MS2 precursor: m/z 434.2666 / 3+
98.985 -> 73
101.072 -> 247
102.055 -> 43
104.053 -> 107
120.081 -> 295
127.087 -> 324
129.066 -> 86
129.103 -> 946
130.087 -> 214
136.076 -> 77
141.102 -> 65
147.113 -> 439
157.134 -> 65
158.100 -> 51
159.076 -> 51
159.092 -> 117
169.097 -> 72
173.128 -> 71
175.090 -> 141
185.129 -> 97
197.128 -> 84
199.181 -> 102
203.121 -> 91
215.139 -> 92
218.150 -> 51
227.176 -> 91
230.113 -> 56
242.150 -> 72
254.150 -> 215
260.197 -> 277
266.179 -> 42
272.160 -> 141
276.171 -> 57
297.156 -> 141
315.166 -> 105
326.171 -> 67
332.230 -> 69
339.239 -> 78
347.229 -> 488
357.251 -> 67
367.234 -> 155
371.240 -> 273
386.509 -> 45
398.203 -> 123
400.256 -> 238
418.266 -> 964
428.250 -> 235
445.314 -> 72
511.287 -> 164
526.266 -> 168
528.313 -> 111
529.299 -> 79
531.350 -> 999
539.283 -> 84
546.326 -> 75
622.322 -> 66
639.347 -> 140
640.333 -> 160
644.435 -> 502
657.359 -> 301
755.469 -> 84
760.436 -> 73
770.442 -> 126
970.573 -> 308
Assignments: y1 147.113 | y2 260.197 | y3 347.229 | y4 418.266 | y5 531.350 | y5++ 266.179 | y6 644.435 | b3 315.166 | b4 428.250 | b5 529.299 | b6 657.359 | b7 770.442 | y1-H2O 129.103 | y1-NH3 130.087 | y4-H2O 400.256 | y7-NH3 755.469 | b2-NH3 169.097 | b3-H2O 297.156 | b5-H2O 511.287 | b6-H2O 639.347 | b6-NH3 640.333 | internal LA-CO 157.134 | internal AS 159.076 | internal LA 185.129 | internal LT-H2O 197.128 | internal LL-CO 199.181 | internal LT 215.139 | internal LL 227.176 | internal TQ 230.113 | internal QL 242.150 | internal LAS-H2O 254.150 | internal LAS 272.160 | imm(Q) 101.072 | imm(E) 102.055
Top candidate: GKELTQLLASLK [near certain]
Modifications: none; Molecular formula: C58H105N15O18; Calculated monoisotopic mass: 1299.7762 Da; Mass error: +1.4 ppm; Share of listed intensity explained: 70%; Bonds covered: 9 of 11; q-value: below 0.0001; Measured neutral mass: 1299.778 Da; Order taken from the database: G1-E3

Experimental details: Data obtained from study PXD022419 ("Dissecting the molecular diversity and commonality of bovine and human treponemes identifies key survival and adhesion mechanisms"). The sample: organism: Treponema phagedenis; material: cell pellet. The peptides come from proteins digested with trypsin. Note that the instrument was Q Exactive.